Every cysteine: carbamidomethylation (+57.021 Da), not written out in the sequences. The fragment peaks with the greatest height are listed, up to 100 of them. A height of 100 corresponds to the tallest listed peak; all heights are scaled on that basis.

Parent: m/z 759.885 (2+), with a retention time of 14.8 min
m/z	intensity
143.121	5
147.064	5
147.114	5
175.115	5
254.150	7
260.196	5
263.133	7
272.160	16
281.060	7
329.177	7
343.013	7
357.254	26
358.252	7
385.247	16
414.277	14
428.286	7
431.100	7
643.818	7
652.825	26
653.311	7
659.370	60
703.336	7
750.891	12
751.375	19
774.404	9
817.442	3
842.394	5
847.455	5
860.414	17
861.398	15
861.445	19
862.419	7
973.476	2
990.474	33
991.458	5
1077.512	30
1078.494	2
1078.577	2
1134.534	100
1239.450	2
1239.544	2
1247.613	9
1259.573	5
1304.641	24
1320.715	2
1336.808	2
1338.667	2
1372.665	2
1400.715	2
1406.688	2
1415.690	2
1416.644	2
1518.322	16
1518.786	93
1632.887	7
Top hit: LTGLGSESDPSNTIK
Certainty: 99%
Mods: none | Chemical formula: C63H107N17O26 | Theoretical neutral mass: 1517.7573 Da | Matched intensity: 64% | Cleavages seen: 11 of 14 | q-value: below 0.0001 | Precursor neutral mass: 1517.755 Da | Order taken from the database: P10-T13
Fragment annotation: 1134.53 is y11 | 659.37 is y6 | 990.47 is y9 | 1077.51 is y10 | 357.25 is a4 | 652.83 is y13 2+ | 1304.64 is y13 | 861.45 is y8 | 751.38 is prec-NH3 2+ | 860.41 is b9 | 272.16 is b3 | 385.25 is b4 | 750.89 is prec-H2O 2+ | 1247.61 is y12 | 774.40 is y7 | 254.15 is b3-H2O | 643.82 is y13-H2O 2+ | 703.34 is y14 2+ | 147.11 is y1 | 260.20 is y2 | 842.39 is b9-H2O | 1259.57 is b13 | 1372.67 is b14

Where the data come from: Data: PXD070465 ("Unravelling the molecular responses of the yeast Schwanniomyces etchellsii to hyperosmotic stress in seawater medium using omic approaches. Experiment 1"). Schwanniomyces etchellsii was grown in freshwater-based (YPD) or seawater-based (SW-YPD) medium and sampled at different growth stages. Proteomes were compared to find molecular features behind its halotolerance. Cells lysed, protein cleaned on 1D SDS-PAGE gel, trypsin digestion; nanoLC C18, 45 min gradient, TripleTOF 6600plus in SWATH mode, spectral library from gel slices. Digested with trypsin. The instrument used was TripleTOF 6600+.